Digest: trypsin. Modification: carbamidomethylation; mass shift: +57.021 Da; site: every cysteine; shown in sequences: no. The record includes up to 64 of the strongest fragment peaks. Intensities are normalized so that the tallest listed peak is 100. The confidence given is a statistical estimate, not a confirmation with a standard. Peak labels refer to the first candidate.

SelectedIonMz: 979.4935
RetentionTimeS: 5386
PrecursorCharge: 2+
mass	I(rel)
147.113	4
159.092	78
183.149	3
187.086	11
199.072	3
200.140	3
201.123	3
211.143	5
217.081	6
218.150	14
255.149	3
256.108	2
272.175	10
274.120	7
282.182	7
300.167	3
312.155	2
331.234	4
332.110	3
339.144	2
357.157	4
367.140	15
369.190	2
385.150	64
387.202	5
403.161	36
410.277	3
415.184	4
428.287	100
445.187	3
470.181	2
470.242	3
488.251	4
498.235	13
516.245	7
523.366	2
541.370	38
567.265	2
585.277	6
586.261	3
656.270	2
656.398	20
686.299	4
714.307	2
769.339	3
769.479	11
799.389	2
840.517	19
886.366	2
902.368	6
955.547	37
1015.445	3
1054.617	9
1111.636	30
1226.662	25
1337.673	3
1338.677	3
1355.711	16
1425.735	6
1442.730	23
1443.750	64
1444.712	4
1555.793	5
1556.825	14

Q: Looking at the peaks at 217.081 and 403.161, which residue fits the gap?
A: Difference 186.080, in line with tryptophan (W) (residue mass 186.079).

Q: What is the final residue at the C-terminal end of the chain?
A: Lysine (K)

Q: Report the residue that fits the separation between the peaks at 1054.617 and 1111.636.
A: Gap 57.019: glycine (G), residue mass 57.021.

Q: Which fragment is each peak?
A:
* 147.113 = y1
* 218.150 = y2
* 331.234 = y3
* 428.287 = y4
* 541.370 = y5
* 656.398 = y6
* 769.479 = y7
* 840.517 = y8
* 955.547 = y9
* 1054.617 = y10
* 1111.636 = y11
* 1226.662 = y12
* 1355.711 = y13
* 1442.730 = y14
* 217.081 = b2
* 403.161 = b3
* 516.245 = b4
* 200.140 = y2-H2O
* 201.123 = y2-NH3
* 410.277 = y4-H2O
* 1338.677 = y13-NH3
* 199.072 = b2-H2O
* 385.150 = b3-H2O
* 498.235 = b4-H2O
* 714.307 = b6-H2O
* 488.251 = a4
* 183.149 = int LP-CO
* 211.143 = int LP
* 256.108 = int SW-H2O
* 274.120 = int SW
* 282.182 = int PLA
* 332.110 = int SED
* 369.190 = int SWL-H2O
* 387.202 = int SWL
* 415.184 = int DALD
* 159.092 = immonium W

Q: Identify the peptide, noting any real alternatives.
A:
#1 ESWLSEDGVDALDLPLAK, probability 0.99

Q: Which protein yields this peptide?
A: pyridoxal kinase (SMACR_04882, A0A8S8ZXR6), residues 299 to 316.

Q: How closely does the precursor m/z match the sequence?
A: Expected m/z 979.4913; deviation +2.3 ppm.